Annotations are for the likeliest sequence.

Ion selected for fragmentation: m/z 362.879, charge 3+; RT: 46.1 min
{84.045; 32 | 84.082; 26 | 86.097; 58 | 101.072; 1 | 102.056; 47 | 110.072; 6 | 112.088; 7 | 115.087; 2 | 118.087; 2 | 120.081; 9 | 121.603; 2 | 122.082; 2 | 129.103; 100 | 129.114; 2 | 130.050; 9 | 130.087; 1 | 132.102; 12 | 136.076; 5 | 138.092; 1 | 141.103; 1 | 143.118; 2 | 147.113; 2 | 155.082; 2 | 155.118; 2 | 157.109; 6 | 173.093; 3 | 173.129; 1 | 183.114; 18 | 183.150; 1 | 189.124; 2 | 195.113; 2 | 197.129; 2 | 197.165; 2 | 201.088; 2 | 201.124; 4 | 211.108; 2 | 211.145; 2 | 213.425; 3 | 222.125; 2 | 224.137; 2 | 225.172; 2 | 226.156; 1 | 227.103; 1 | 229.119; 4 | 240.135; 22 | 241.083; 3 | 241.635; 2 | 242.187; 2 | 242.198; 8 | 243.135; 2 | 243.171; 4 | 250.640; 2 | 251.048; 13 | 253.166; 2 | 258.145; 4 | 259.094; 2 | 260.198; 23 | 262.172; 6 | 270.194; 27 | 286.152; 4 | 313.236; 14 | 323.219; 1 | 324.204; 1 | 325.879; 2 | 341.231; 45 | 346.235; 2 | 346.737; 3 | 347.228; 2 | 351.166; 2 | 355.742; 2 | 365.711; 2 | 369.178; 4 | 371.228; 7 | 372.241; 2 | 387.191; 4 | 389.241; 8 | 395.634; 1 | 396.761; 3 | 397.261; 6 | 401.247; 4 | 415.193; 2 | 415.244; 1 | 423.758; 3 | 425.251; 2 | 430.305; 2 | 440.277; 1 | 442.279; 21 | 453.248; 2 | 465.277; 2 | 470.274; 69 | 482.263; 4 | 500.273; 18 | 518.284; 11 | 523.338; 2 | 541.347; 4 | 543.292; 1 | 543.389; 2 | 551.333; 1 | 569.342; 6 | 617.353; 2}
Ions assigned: 132.102 (y1 +L), 260.198 (y2 +K), 389.241 (y3 +E), 518.284 (y4 +E), 617.353 (y5 +V), 270.194 (b2 +RL), 341.231 (b3 +A), 470.274 (b4 +E), 569.342 (b5 +V), 242.187 (y2-H2O), 243.171 (y2-NH3), 371.228 (y3-H2O), 500.273 (y4-H2O), 250.640 (y4-H2O++), 253.166 (b2-NH3), 323.219 (b3-H2O), 324.204 (b3-NH3), 453.248 (b4-NH3), 551.333 (b5-H2O), 129.114 (a1), 242.198 (a2), 313.236 (a3), 442.279 (a4), 541.347 (a5), 173.093 (int AE-CO), 201.088 (int AE), 201.124 (int EV-CO), 211.108 (int EV-H2O), 229.119 (int EV), 240.135 (int EK-H2O), 241.083 (int EE-H2O), 258.145 (int EK), 259.094 (int EE), 369.178 (int EEK-H2O), 387.191 (int EEK), 84.045 (imm E-H2O), 84.082 (imm K-NH3), 86.097 (imm L/I), 102.056 (imm E), 112.088 (imm R-NH3)
Proposed peptide: RLAEVEEKL, confident, 99%
Formula: C47H83N13O16 | Share of listed intensity explained: 65% | Bonds covered: 7 of 8 | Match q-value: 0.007 | Taxon: Homo sapiens | Order taken from the database: R1-L2

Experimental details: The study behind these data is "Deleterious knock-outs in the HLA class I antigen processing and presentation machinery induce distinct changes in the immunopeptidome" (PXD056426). Derived from Homo sapiens. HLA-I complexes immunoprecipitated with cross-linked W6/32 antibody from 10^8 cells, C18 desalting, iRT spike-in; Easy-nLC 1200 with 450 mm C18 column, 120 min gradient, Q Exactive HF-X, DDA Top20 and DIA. Sample conditions: strain: HAP1; material: cultured cells; extract: HLA class I immunopeptides (W6/32 immunoprecipitation). Protease: none. MS2 fragmentation method: HCD.